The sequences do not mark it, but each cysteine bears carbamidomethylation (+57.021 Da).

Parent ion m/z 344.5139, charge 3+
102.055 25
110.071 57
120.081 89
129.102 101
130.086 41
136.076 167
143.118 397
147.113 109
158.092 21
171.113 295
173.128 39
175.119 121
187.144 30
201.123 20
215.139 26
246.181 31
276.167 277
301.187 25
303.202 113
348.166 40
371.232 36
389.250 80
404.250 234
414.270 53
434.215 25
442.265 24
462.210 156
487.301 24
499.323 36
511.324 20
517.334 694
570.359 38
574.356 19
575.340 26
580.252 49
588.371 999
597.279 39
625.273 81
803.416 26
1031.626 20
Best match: EVHNYLTR
Assignment confidence: 0.98
Also possible: none close
Molecular formula: C45H70N14O14
Precursor error: +0.3 ppm
Matched intensity: 23%
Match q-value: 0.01
Order not shown by the fragments: E1-V2, H3-Y5
Explained peaks: 102.055 [a1+], 110.071 [Imm-H], 136.076 [Imm-Y], 158.092 [y1-NH3+], 175.119 [y1+], 201.123 [a2+], 276.167 [y2+], 348.166 [b3-H2O+], 389.250 [y3+], 462.210 [b4-H2O+], 625.273 [b5-H2O+], 803.416 [y6+]

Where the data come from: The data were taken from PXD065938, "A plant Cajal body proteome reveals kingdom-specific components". Material from Nicotiana benthamiana was analysed. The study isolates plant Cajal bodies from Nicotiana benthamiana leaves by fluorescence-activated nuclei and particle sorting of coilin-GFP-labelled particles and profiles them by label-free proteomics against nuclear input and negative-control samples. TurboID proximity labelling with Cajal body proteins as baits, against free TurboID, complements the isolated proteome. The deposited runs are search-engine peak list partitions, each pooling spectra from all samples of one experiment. Conditions of this sample: material: leaf nuclear fractions and isolated Cajal bodies; extract: fluorescence-activated sorted nuclei and particles, crosslink reversed; method: label-free, Orbitrap Exploris 480, top20 HCD; pooled peak list. Protease for the digest: trypsin. The software merged each recognised isotope cluster into one peak at charge 1.